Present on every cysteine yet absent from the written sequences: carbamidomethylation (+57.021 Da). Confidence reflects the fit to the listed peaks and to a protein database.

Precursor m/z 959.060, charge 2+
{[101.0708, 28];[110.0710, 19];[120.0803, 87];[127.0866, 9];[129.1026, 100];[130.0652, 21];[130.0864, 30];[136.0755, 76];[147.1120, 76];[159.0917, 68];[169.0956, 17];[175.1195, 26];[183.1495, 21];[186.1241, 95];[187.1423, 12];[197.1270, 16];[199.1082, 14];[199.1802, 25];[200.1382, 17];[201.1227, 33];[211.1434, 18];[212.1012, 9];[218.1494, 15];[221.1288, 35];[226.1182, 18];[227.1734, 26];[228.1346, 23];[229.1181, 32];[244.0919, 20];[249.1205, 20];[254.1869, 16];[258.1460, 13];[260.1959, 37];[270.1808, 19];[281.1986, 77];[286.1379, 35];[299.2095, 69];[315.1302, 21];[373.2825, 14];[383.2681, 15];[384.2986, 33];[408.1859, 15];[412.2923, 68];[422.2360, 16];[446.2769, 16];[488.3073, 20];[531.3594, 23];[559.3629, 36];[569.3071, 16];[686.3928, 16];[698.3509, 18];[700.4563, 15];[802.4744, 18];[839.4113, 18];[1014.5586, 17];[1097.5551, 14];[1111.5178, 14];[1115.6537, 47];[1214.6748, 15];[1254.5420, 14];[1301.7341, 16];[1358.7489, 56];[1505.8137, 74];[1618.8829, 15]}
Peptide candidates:
#1 GKLIFGSVTAQDLVDIIK | 99%
PTMs: none
Formula: C88H149N21O26
Monoisotopic mass: 1916.0983 Da
Explained intensity: 60%
Cleavages seen: 12 of 17
Observed mass: 1916.105 Da
Order not fixed by the main ion series: G1-K2, T9-D12, L13-V14
What each peak is:
147.1120	y1
260.1959	y2
373.2825	y3
488.3073	y4
700.4563	y6
1214.6748	y11
1301.7341	y12
1358.7489	y13
1505.8137	y14
1618.8829	y15
186.1241	b2
299.2095	b3
412.2923	b4
559.3629	b5
802.4744	b8
129.1026	y1-H2O
130.0864	y1-NH3
169.0956	b2-NH3
281.1986	b3-H2O
686.3928	b7-NH3
384.2986	a4
199.1802	internal-LI-CO
201.1227	internal-VT
227.1734	internal-LI
229.1181	internal-DL
244.0919	internal-QD
315.1302	internal-AQD
101.0708	imm. Q
120.0803	imm. F

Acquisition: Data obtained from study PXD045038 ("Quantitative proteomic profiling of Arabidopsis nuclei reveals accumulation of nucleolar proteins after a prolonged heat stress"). The biological material was derived from Arabidopsis thaliana. Sample conditions: strain: Col-0; material: seedling nuclei; time: 15-day-old seedlings; medium: MS medium with 1% sucrose; extract: nuclear protein extract. Cleaved with trypsin. These spectra were measured on Q Exactive Plus.